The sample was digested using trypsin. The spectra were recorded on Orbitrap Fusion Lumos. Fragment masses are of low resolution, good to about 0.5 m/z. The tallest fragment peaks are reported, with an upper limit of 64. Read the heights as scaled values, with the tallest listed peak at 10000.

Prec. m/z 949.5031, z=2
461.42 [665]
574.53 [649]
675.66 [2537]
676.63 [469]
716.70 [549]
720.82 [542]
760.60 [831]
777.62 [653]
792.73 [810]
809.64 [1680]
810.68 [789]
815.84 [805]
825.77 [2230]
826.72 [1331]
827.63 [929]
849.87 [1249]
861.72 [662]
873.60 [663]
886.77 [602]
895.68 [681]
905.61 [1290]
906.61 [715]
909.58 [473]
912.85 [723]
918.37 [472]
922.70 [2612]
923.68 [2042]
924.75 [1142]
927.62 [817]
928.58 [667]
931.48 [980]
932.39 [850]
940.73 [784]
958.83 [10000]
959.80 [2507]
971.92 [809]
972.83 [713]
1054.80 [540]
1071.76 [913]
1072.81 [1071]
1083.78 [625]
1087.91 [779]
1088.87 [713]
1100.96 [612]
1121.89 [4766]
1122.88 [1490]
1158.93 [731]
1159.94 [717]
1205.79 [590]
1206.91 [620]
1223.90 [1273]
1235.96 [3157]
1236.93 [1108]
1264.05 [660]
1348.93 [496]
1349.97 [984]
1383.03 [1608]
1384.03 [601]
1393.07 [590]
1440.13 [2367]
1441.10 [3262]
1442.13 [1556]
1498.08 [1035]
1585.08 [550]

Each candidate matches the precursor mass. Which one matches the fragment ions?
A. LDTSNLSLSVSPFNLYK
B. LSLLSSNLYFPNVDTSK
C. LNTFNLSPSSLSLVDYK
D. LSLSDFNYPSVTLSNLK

Option D, LSLSDFNYPSVTLSNLK. Ion types: b and y; matched: 2 for A, 6 for B, 1 for C and 15 for D.

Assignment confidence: 99%
Labelled peaks:
958.83 → y9
1121.89 → y10
1235.96 → y11
922.70 → b8-18
675.66 → y6
959.80 → y9 iso1
1383.03 → y12
1122.88 → y10 iso1
1223.90 → b11
849.87 → y15(2+)
1236.93 → y11 iso1
1498.08 → y13
760.60 → b7-17
461.42 → y4
861.72 → y8
777.62 → b7
574.53 → y5
1206.91 → b11-17
1384.03 → y12 iso1
1205.79 → b11-18
1585.08 → y14
676.63 → y6 iso1